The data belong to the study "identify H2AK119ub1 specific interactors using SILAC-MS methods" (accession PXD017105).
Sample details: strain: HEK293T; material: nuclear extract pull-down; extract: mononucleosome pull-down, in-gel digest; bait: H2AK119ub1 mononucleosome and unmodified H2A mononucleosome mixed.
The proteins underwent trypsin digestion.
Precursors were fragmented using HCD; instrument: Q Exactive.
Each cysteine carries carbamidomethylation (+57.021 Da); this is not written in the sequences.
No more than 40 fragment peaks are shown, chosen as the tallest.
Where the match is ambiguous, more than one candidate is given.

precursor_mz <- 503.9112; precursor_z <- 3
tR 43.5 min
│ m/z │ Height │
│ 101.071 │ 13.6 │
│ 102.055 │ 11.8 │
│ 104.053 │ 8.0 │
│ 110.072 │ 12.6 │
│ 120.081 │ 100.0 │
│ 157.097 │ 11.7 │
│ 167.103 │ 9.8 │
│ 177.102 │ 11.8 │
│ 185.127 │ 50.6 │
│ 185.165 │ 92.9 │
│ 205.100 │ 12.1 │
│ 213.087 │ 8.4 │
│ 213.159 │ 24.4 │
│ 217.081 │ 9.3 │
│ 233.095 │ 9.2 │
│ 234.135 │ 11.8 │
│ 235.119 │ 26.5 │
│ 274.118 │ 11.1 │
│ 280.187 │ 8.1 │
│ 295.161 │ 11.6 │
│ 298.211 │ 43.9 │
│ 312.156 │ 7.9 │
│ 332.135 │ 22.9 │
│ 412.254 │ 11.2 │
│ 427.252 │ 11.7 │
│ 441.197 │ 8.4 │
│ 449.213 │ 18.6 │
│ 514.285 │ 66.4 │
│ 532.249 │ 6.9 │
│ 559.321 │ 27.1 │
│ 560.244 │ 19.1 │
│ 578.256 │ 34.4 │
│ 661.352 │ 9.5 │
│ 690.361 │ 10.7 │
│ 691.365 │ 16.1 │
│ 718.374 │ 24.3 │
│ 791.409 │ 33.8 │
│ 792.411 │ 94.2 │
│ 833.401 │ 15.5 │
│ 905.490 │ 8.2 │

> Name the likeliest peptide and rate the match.
HPDVEVDGFSELR[+10.0083] [very high, 99%]

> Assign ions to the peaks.
  102.06 immonium E
  110.07 immonium H
  120.08 immonium F
  185.13 y1
  213.09 int(PD)
  217.08 int(SE)
  235.12 b2
  298.21 y2
  312.16 int(PDV)
  332.14 b3-H2O
  427.25 y3
  441.20 int(PDVE)
  449.21 b4
  514.29 y4
  560.24 b5-H2O
  578.26 b5
  661.35 y5
  718.37 y6
  833.40 y7

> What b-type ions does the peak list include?
b2, b4 and b5.

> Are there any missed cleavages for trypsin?
Zero missed sites.

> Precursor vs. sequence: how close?
Against the calculated m/z of 503.9118, the error is -1.1 ppm.